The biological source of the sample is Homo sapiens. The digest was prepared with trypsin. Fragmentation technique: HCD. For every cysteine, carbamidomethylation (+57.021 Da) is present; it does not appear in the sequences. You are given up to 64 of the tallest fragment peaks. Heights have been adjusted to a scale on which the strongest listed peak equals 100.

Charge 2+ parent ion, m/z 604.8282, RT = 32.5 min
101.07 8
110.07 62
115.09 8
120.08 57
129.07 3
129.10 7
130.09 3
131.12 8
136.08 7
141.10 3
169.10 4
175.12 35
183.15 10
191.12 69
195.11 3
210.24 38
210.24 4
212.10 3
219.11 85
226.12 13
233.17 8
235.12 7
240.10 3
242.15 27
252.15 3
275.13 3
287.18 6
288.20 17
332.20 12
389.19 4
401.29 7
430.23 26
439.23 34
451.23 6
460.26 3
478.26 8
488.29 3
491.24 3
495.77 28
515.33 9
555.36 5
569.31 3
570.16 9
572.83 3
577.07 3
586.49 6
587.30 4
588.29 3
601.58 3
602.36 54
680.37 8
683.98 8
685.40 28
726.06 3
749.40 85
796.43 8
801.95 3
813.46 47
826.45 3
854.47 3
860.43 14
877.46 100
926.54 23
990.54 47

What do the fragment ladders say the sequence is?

Precursor m/z 604.8282, charge 2+, neutral mass 1207.642 Da.

Starting from water plus a proton (19.018), the y series reads from the C-terminus:
y1 175.12: +156.10 = R
y2 288.20: +113.08 = L/I
y3 401.29: +113.09 = L/I
y4 515.33: +114.04 = N
y5 602.36: +87.03 = S
y6 749.40: +147.04 = M(+15.99)
y7 877.46: +128.06 = Q
y8 990.54: +113.08 = L/I
Whole peptide (MH+) minus the last y ion: 218.11 = a gap that may be A + F (this step gives no order)

b ladder, starting at 1.007 for a proton, read from the N-terminus:
b2 219.11: +218.10 = a gap that may be A + F (this step gives no order)
b3 332.20: +113.09 = L/I
b4 460.26: +128.06 = Q

These singly charged ions give only part of the sequence: {218.10}LQM[Oxidation]SNLLR. Leu and Ile weigh the same, so both are written L.

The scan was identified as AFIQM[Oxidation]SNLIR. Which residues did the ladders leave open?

218.10: AF, 218.106 by calculation
Total: 1207.638 Da calculated, 1207.642 Da from the precursor.

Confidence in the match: confident, 99%
Assignments:
mz,ion
175.12,y1
288.20,y2
401.29,y3
515.33,y4
602.36,y5
749.40,y6
877.46,y7
439.23,y7 2+
990.54,y8
495.77,y8 2+
569.31,y9 2+
219.11,b2
332.20,b3
460.26,b4
685.40,y6-CH4SO
813.46,y7-CH4SO
860.43,y7-NH3
430.23,y7-H2O 2+
926.54,y8-CH4SO
191.12,a2
572.83,precursor-CH4SO 2+
242.15,int(IQ)
389.19,int(IQM[Oxidation])
101.07,imm(Q)
120.08,imm(F)